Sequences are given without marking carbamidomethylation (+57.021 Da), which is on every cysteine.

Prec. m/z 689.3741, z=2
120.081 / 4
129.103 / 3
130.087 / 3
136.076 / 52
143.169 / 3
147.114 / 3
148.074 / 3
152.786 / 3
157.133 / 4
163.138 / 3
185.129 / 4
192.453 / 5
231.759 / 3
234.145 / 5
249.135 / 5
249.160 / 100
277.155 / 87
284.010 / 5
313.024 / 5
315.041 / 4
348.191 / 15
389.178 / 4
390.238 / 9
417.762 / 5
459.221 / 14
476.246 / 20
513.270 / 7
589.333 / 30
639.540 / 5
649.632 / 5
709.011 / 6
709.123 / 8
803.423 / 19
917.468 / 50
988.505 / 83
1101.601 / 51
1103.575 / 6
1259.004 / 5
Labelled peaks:
ion	m/z
y1	147.114
y2	234.145
y3	348.191
y4	476.246
y5	589.333
y7	803.423
y8	917.468
y9	988.505
y10	1101.601
b2	277.155
b3	390.238
y1-H2O	129.103
y1-NH3	130.087
y4-NH3	459.221
a2	249.160
internal-LA-CO	157.133
internal-LA	185.129
imm. Y	136.076
Match: LYLANDVIQNSK (99%)
Modified residues: none
Chemical formula: C61H100N16O20
Mass error: +2.7 ppm
Matched intensity: 86%
Order not shown by the fragments: L1-Y2, D6-V7

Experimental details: Sample origin: Homo sapiens. Ion dissociation was performed by HCD.